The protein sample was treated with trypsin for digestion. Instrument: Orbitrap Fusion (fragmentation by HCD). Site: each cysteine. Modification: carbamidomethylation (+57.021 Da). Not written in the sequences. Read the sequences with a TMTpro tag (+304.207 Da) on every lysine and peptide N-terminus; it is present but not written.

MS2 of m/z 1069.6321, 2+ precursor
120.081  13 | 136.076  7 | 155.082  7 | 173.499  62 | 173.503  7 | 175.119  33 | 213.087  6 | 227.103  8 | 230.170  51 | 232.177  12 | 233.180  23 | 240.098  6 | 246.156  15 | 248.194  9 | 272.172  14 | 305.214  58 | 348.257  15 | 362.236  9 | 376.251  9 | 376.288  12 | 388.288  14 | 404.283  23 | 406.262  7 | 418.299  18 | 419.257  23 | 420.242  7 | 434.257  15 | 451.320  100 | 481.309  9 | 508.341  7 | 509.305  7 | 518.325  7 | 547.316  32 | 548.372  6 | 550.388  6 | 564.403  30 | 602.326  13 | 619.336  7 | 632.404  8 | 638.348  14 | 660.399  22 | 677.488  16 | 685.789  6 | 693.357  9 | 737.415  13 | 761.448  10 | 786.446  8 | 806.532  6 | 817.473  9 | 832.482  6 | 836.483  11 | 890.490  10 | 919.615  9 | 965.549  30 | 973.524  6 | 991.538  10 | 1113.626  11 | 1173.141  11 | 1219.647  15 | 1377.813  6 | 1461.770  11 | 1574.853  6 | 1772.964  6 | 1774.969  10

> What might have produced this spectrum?
NQITETLDLELIK (0.99)

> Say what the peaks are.
whole tag = 305.214, b1+ = 419.257, y1+ = 451.320, y6-NH3++ = 509.305, b2+ = 547.316, y2+ = 564.403, a3+ = 632.404, b3+ = 660.399, y3+ = 677.488, b4+ = 761.448, y4+ = 806.532, b5+ = 890.490, y5+ = 919.615, b6-H2O+ = 973.524, b6+ = 991.538, b8+ = 1219.647, y9+ = 1377.813, b10+ = 1461.770, b11+ = 1574.853

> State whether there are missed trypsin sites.
No missed cleavages.

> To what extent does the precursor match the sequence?
+0.2 ppm, based on a calculated m/z of 1069.6318.